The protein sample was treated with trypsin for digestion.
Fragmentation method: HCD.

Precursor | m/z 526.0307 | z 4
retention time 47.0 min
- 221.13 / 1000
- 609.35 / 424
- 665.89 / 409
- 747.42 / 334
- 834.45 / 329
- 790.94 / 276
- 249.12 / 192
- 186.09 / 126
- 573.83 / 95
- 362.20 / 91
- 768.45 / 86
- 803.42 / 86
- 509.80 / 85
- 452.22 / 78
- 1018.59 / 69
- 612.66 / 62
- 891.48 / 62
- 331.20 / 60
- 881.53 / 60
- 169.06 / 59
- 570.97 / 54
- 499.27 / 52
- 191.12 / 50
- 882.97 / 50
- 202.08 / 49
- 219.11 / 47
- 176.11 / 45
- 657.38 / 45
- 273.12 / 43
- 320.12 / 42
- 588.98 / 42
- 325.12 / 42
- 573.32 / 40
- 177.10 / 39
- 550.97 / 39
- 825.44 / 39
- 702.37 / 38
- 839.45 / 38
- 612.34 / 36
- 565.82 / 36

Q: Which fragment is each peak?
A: [(186.09, "int(AN)"), (191.12, "int(FA-CO)"), (202.08, "int(NS)"), (219.11, "int(FA)"), (221.13, "a2"), (249.12, "b2"), (273.12, "int(ANS)"), (362.20, "y4"), (509.80, "y9²⁺"), (573.83, "y10²⁺"), (609.35, "y11²⁺"), (657.38, "y12-NH3²⁺"), (665.89, "y12²⁺"), (747.42, "y13²⁺"), (768.45, "y7"), (790.94, "y14²⁺"), (825.44, "y15-H2O²⁺"), (834.45, "y15²⁺"), (881.53, "y8"), (882.97, "y16-NH3²⁺"), (891.48, "y16²⁺"), (1018.59, "y9")]

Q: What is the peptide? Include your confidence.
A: TFANSSYLAQHIRIHSGAK, 99%

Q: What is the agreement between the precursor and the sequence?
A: m/z (calc) = 526.0289; error = +3.4 ppm.

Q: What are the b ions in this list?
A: b2.